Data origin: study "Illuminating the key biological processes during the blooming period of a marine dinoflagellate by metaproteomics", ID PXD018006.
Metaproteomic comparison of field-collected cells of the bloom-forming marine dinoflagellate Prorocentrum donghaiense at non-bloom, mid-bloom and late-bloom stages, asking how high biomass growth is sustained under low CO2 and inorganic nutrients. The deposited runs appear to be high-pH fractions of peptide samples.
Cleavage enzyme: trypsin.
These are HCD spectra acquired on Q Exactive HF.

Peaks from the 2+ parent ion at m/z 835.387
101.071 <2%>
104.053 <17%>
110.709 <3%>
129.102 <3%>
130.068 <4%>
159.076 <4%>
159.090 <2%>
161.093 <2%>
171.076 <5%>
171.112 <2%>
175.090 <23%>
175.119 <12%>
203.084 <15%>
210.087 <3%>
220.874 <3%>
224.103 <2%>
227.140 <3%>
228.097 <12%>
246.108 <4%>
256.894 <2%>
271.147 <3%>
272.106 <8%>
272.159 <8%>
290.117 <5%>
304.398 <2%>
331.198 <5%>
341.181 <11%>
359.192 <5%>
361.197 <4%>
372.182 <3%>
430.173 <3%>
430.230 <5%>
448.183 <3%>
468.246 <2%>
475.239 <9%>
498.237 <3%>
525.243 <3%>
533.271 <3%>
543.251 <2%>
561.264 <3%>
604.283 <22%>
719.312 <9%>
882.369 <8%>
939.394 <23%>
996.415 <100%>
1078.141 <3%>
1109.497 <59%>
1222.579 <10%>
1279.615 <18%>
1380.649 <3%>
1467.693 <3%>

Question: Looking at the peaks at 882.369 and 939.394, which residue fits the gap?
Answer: Peak-to-peak difference 57.025; matches glycine (G), residue mass 57.021.

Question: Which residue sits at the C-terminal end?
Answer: Arginine (R)

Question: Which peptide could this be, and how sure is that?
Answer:
1) MASTGLLGGYDENWR: 99%

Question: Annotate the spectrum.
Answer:
| m/z | ion |
|---|---|
| 996.415 | y(8)+ |
| 1109.497 | y(9)+ |
| 175.090 | a(2)+ |
| 939.394 | y(7)+ |
| 604.283 | y(4)+ |
| 1279.615 | y(11)+ |
| 104.053 | imm. M |
| 203.084 | b(2)+ |
| 228.097 | int. STG-H2O |
| 175.119 | y(1)+ |
| 1222.579 | y(10)+ |
| 475.239 | y(3)+ |
| 719.312 | y(5)+ |
| 272.106 | b(3)-H2O+ |
| 882.369 | y(6)+ |
| 272.159 | int. TGL |
| 359.192 | int. STGL |
| 290.117 | b(3)+ |
| 246.108 | int. STG |
| 159.076 | int. AS |
| 361.197 | y(2)+ |
| 1467.693 | y(13)+ |
| 448.183 | b(5)+ |
| 533.271 | a(6)+ |
| 1380.649 | y(12)+ |
| 561.264 | b(6)+ |
| 430.173 | b(5)-H2O+ |
| 171.112 | int. GL |
| 159.090 | imm. W |

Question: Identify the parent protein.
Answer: Chlorophyll a-b binding protein, chloroplastic (PCOR1329_LOCUS59133, A0ABN9VLE0, Prorocentrum cordatum), residues 196 to 210.

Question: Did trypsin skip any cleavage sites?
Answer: Missed cleavages: none.

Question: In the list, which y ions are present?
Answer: y1, y2, y3, y4, y5, y6, y7, y8, y9, y10, y11, y12 and y13.